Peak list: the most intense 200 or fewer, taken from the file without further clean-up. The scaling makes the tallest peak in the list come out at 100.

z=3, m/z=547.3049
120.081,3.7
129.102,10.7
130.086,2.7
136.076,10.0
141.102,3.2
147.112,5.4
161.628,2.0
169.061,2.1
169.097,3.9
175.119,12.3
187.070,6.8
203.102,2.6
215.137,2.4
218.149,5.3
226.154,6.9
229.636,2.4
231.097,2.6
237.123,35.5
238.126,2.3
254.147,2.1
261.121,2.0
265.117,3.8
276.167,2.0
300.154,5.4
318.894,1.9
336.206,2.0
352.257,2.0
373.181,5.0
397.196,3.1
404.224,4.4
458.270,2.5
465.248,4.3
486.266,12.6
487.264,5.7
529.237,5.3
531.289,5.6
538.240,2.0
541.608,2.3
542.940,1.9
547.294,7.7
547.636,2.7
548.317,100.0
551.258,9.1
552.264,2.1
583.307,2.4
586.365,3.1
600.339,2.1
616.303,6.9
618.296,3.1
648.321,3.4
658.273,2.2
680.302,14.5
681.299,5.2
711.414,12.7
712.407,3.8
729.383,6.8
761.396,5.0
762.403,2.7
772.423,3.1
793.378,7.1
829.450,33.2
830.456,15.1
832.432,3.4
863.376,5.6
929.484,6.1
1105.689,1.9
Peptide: TRDIPKPALSVDEAK
Estimated confidence: 0.99
PTMs: none
Calculated mass: 1638.8941 Da
Precursor error: -0.7 ppm
From protein: Spore membrane component (BATR1942_09340, A0ABM5LYI6)
Protein positions: 369-383
Interpreted peaks: y1 +K 147.112; y2 +A 218.149; y6 648.321; y7 +L 761.396; y8 +A 832.432; y9 +P 929.484; y9^2+ 465.248; b3 +TRD 373.181; b4 +I 486.266; b6 +PK 711.414; y1-18 129.102; y1-17 130.086; a4 458.270; int. PALSVD 583.307; y7 13C 762.403
Probable second peptide in the scan: EGLLEM[Oxidation]QTR/2 at m/z 546.77, with y1 175.119; b2 187.070; y2 276.167; b3 300.154; y3 404.224; y4 551.258; y5 680.302; y6 793.378

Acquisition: Material from Bacillus atrophaeus ATCC 9372 was analysed. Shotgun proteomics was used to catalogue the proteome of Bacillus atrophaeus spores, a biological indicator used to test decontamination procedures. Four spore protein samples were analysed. Experimental condition: strain: ATCC 9372; material: spores; extract: SDS-PAGE single band, trypsin digest. Proteins were digested with trypsin. Acquired on Q Exactive HF.